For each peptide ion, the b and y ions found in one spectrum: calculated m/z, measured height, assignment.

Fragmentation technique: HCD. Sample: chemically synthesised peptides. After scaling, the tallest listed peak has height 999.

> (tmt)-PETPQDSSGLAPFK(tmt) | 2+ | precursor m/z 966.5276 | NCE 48
327.223 -- 40 b1+ / 376.276 -- 559 y1+ /
456.266 -- 999 b2+ / 523.344 -- 140 y2+ /
557.313 -- 330 b3+ / 620.397 -- 380 y3+ /
691.434 -- 80 y4+ / 782.425 -- 50 b5+ /
897.452 -- 100 b6+ / 984.484 -- 20 b7+ /
1071.516 -- 20 b8+ / 1128.537 -- 30 b9+ /
1241.621 -- 10 b10+

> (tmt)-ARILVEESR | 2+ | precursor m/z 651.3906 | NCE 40
175.119 -- 679 y1+ / 262.151 -- 999 y2+ /
301.207 -- 60 b1+ / 342.242 -- 40 b4++ /
391.194 -- 180 y3+ / 391.776 -- 50 b5++ /
456.297 -- 110 b6++ / 457.308 -- 100 b2+ /
501.291 -- 30 y8++ / 520.236 -- 40 y4+ /
520.819 -- 90 b7++ / 564.335 -- 80 b8++ /
619.305 -- 100 y5+ / 683.477 -- 40 b4+ /
732.389 -- 80 y6+ / 782.545 -- 50 b5+ /
845.473 -- 160 y7+ / 911.588 -- 200 b6+ /
1040.630 -- 240 b7+

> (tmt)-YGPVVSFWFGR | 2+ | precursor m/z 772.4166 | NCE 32
175.119 -- 310 y1+ / 232.140 -- 90 y2+ /
379.209 -- 110 y3+ / 393.234 -- 879 b1+ /
450.255 -- 500 b2+ / 547.308 -- 20 b3+ /
565.288 -- 100 y4+ / 646.376 -- 330 b4+ /
712.357 -- 70 y5+ / 745.445 -- 380 b5+ /
799.389 -- 240 y6+ / 832.477 -- 250 b6+ /
898.457 -- 160 y7+ / 979.545 -- 509 b7+ /
997.525 -- 40 y8+ / 1094.578 -- 430 y9+ /
1151.600 -- 999 y10+ / 1165.624 -- 220 b8+ /
1312.693 -- 80 b9+ / 1369.714 -- 140 b10+

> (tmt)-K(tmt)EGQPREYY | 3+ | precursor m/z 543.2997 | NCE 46
182.081 -- 240 y1+ / 294.218 -- 110 b1++ /
345.145 -- 70 y2+ / 358.739 -- 240 b2++ /
387.250 -- 420 b3++ / 451.279 -- 999 b4++ /
499.805 -- 200 b5++ / 587.428 -- 70 b1+ /
630.288 -- 30 y4+ / 727.341 -- 300 y5+ /
773.492 -- 80 b3+ / 855.400 -- 30 y6+ /
901.551 -- 130 b4+ / 912.421 -- 300 y7+ /
998.604 -- 30 b5+ / 1041.464 -- 120 y8+

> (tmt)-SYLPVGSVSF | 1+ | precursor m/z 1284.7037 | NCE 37
253.118 -- 30 y2+ / 317.202 -- 430 b1+ /
480.266 -- 999 b2+ / 593.350 -- 669 b3+ /
690.402 -- 60 b4+ / 692.361 -- 20 y7+ /
789.471 -- 50 b5+ / 846.492 -- 50 b6+ /
933.524 -- 50 b7+